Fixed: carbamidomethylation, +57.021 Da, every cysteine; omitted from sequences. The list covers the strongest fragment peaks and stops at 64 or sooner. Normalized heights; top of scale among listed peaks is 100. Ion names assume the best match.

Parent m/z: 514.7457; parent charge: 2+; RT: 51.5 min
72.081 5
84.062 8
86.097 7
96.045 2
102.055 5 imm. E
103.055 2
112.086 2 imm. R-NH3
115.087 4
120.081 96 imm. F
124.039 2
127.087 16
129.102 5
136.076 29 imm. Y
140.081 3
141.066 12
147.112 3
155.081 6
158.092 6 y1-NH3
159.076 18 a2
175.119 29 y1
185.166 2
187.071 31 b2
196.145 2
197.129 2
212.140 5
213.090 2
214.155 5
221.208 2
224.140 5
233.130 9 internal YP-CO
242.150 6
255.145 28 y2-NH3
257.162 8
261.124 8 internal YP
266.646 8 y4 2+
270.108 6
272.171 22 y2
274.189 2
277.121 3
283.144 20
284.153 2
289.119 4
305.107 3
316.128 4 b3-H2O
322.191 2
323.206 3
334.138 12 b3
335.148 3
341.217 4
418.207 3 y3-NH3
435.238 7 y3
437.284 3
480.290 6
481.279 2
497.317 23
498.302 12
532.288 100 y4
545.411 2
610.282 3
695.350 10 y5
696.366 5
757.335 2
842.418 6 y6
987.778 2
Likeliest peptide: GEFYPYPR
Confidence: very high
Monoisotopic mass: 1027.4763 Da | Mass error: +0.5 ppm | Matched intensity: 66% | Protein: DUF3013 domain-containing protein (SP_1785, A0A0H2URL1) | Species: Streptococcus pneumoniae | Measured neutral mass: 1027.477 Da

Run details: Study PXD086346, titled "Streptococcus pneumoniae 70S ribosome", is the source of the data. Biological source: Streptococcus pneumoniae TIGR4. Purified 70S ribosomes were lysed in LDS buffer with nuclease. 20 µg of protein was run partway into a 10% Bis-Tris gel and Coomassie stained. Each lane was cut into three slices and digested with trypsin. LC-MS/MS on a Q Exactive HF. Conditions of this sample: strain: TIGR4; material: purified 70S ribosome; extract: in-gel trypsin digest, three gel slices. Proteolysis was carried out with trypsin. The instrument used was Q Exactive HF.